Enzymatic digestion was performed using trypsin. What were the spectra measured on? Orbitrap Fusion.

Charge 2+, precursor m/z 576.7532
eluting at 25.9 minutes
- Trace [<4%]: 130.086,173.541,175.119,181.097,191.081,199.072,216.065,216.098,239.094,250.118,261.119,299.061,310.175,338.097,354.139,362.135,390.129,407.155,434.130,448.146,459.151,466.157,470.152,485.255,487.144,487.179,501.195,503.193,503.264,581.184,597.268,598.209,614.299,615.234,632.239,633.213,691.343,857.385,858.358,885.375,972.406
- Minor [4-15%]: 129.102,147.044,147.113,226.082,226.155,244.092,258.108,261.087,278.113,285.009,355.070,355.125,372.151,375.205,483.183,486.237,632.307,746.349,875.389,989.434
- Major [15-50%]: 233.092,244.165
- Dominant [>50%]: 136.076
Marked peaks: 129.102 (y1-H2O), 130.086 (y1-NH3), 136.076 (immonium Y), 147.113 (y1), 216.098 (internal-NE-CO), 226.082 (internal-NE-H2O), 226.155 (y2-H2O), 244.092 (internal-NE), 244.165 (y2), 250.118 (a2), 258.108 (internal-EQ), 261.087 (b2-NH3), 278.113 (b2), 354.139 (internal-NEQ-H2O), 372.151 (internal-NEQ), 375.205 (y3), 390.129 (b3-NH3), 407.155 (b3), 485.255 (y4-H2O), 486.237 (y4-NH3), 487.179 (internal-NENE), 501.195 (internal-ENEQ), 503.193 (b4-H2O), 503.264 (y4), 614.299 (y5-H2O), 632.307 (y5), 633.213 (b5-NH3), 746.349 (y6), 857.385 (y7-H2O), 858.358 (y7-NH3), 875.389 (y7), 972.406 (y8-NH3), 989.434 (y8)
First choice: YNENEQMPK (confidence 0.99)
Modifications: none
Error: +0.1 ppm
Explained intensity: 77%
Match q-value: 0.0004
Residues the ladder does not order: none